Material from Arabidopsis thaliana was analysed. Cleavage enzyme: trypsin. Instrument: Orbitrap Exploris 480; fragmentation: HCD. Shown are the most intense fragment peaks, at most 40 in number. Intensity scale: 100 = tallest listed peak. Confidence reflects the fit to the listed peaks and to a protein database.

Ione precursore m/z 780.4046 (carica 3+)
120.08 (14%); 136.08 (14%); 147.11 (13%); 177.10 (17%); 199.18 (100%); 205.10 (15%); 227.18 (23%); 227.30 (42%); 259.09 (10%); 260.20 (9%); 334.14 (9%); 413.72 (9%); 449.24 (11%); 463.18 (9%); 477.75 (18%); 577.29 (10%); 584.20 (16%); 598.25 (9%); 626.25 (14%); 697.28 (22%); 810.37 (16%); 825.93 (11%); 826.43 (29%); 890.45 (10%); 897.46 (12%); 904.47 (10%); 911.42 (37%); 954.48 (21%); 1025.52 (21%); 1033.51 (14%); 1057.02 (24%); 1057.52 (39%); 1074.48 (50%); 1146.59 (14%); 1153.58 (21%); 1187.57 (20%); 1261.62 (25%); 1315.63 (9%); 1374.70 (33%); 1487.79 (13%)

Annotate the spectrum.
[(199.18, "a2+"), (1057.52, "y17++ isotope"), (1374.70, "y11+"), (1261.62, "y10+"), (1057.02, "y17++"), (227.18, "b2+"), (177.10, "internal GF-CO"), (205.10, "internal GF"), (120.08, "immonium F"), (136.08, "immonium Y"), (1033.51, "y8+"), (1146.59, "y9+"), (1487.79, "y12+"), (147.11, "y1+"), (825.93, "y13++"), (904.47, "y7+"), (890.45, "y14++"), (259.09, "internal EE"), (260.20, "y2+"), (463.18, "internal GFEE"), (334.14, "internal GFE")]

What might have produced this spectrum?
LIGFEEYILDLEKEEEELK
Estimated probability: 0.99